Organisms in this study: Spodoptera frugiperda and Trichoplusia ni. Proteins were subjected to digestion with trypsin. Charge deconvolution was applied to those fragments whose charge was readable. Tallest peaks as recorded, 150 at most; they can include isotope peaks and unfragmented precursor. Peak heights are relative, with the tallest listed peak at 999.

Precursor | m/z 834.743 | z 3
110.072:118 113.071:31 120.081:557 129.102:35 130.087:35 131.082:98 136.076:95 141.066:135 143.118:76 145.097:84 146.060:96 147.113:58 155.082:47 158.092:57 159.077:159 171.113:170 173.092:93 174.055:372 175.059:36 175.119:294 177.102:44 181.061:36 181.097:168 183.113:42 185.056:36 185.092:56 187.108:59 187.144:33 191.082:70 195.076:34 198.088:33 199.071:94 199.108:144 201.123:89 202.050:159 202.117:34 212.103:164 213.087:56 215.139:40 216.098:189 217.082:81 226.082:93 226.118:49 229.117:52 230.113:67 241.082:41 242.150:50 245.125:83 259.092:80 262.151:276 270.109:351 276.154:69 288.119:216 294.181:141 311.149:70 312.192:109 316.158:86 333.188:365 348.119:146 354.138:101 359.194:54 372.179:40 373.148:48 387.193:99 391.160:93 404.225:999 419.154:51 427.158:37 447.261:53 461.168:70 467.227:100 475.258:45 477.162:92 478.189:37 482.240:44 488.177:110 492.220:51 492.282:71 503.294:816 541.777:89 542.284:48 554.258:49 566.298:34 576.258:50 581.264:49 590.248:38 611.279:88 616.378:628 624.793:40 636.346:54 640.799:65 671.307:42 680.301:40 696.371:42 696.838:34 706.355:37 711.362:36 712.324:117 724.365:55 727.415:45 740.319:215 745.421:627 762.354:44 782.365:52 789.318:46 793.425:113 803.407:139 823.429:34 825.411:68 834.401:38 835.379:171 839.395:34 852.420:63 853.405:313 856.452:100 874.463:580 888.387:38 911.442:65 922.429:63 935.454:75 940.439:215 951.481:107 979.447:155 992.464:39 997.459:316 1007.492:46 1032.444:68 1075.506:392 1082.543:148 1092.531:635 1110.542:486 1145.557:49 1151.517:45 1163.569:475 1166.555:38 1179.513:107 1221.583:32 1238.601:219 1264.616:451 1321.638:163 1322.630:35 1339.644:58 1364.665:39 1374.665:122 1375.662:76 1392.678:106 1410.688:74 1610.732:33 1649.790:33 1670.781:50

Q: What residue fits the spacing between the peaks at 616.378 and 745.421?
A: Gap: 129.043 | Match: glutamate (E) | Residue mass: 129.043

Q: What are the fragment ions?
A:
* 175.119 = y1 +R
* 262.151 = y2 +S
* 333.188 = y3 +A
* 404.225 = y4 +A
* 503.294 = y5 +V
* 616.378 = y6 +L
* 745.421 = y7 +E
* 874.463 = y8 +E
* 1092.531 = y9 +W(diox)
* 1163.569 = y10 +A
* 1264.616 = y11 +T
* 1392.678 = y12 +Q
* 696.838 = y12^2+
* 825.411 = y15^2+ +SGL
* 159.077 = b2 +AS
* 288.119 = b3 +E
* 740.319 = b7
* 853.405 = b8 +L
* 940.439 = b9 +S
* 997.459 = b10 +G
* 1110.542 = b11 +L
* 1238.601 = b12 +Q
* 1339.644 = b13 +T
* 1410.688 = b14 +A
* 158.092 = y1-NH3
* 245.125 = y2-NH3
* 316.158 = y3-NH3
* 727.415 = y7-H2O
* 856.452 = y8-H2O
* 1075.506 = y9-NH3
* 1145.557 = y10-H2O
* 1374.665 = y12-H2O
* 141.066 = b2-H2O
* 270.109 = b3-H2O
* 922.429 = b9-H2O
* 979.447 = b10-H2O
* 1221.583 = b12-NH3
* 1321.638 = b13-H2O
* 1610.732 = b15-H2O
* 131.082 = a2
* 712.324 = a7
* 1082.543 = a11
* 143.118 = internal GL-CO
* 145.097 = internal TA-CO
* 155.082 = internal TA-H2O
* 171.113 = internal GL
* 173.092 = internal TA
* 183.113 = internal LS-H2O
* 187.108 = internal VS
* 199.071 = internal SE-H2O
* 201.123 = internal LS
* 202.117 = internal QT-CO
* 212.103 = internal QT-H2O
* 217.082 = internal SE
* 229.117 = internal EV
* 230.113 = internal QT
* 241.082 = internal EE-H2O
* 242.150 = internal LQ
* 259.092 = internal EE
* 348.119 = internal W(diox)E
* 354.138 = internal SEH
* 372.179 = internal EEL
* 373.148 = internal TAW(diox)-H2O
* 391.160 = internal TAW(diox)
* 419.154 = internal AW(diox)E
* 467.227 = internal SEHL
* 477.162 = internal W(diox)EE
* 590.248 = internal W(diox)EEL
* 110.072 = immonium H
* 1322.630 = b13-H2O 13C
* 1375.662 = y12-H2O 13C

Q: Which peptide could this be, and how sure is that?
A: ASEVSEHLSGLQTAW(diox)EELVAASR
How sure: highly likely, 90%